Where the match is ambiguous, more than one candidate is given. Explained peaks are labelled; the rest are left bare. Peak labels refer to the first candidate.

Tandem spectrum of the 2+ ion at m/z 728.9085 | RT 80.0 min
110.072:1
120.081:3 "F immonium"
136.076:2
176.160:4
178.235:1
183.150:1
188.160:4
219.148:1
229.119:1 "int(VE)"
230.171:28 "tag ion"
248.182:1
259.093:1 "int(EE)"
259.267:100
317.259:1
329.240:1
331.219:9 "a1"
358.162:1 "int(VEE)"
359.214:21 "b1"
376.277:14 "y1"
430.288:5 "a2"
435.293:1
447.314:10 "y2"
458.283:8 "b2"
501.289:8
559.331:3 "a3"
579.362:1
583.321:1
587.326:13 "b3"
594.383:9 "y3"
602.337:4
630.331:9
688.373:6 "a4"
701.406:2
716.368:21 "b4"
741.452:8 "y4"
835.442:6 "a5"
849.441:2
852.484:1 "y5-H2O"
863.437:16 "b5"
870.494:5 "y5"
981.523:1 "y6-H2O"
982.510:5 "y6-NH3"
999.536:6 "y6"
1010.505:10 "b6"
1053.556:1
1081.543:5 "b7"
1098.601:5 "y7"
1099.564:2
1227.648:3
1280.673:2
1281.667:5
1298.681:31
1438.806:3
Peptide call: (+229.16)-EVEEFFAK(+229.16)
Certainty: 0.99
PTMs: a TMT 6/10/11-plex tag on the N-terminus and a TMT 6/10/11-plex tag on K8; Calculated monoisotopic mass: 1455.8015 Da; Cleavages seen: 7 of 7; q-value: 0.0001; Observed mass: 1455.802 Da

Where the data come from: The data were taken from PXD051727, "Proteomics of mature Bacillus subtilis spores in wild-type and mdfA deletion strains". The sample material stems from Bacillus subtilis PY79. Recorded for this sample: strain: PY79; material: mature spores; extract: high pH reversed-phase peptide fraction; fraction: 3. Enzymatic digestion was performed using trypsin. Instrument: Orbitrap Fusion.